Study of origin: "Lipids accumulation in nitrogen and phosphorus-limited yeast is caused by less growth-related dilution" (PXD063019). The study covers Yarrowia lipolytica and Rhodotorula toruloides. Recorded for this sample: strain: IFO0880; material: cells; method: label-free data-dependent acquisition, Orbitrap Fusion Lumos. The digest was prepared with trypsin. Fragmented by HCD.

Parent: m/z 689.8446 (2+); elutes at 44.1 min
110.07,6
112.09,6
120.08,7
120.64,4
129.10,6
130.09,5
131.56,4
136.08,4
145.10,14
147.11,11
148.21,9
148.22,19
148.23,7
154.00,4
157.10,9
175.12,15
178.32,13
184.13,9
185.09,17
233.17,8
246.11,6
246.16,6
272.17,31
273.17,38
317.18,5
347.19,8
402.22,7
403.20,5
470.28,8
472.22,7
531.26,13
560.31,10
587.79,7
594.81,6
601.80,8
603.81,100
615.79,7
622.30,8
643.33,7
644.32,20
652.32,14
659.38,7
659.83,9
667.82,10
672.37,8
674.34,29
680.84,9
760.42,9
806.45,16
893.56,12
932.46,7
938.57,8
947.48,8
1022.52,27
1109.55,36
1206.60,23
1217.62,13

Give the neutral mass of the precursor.
From (m/z − 1.00728) × 2 we get 1377.675 Da.

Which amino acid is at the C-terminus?
Residue: lysine (K).

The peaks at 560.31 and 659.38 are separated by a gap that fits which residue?
A residue mass of 99.07, that of valine (V), matches the observed gap of 99.07.

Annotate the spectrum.
y1 +K at 147.11, y3 +AE at 347.19, y5 +NV at 560.31, y6 +V at 659.38, y7 +F at 806.45, y9 +SE at 1022.52, y10 +S at 1109.55, y11 +P at 1206.60, y11^2+ at 603.81, y1-17 at 130.09, y11-18^2+ at 594.81, a2 at 145.10, p-18^2+ at 680.84, Imm-F at 120.08

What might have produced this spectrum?
TAPSSEFVNVAEK (99%)

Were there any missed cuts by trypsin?
Missed cleavages: none.

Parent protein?
RHTO0S01e17788g1_1 (RHTO0S_01e17788g, A0A061ALN3, Rhodotorula toruloides), residues 533 to 545; it is shared, with other genes numbering 2.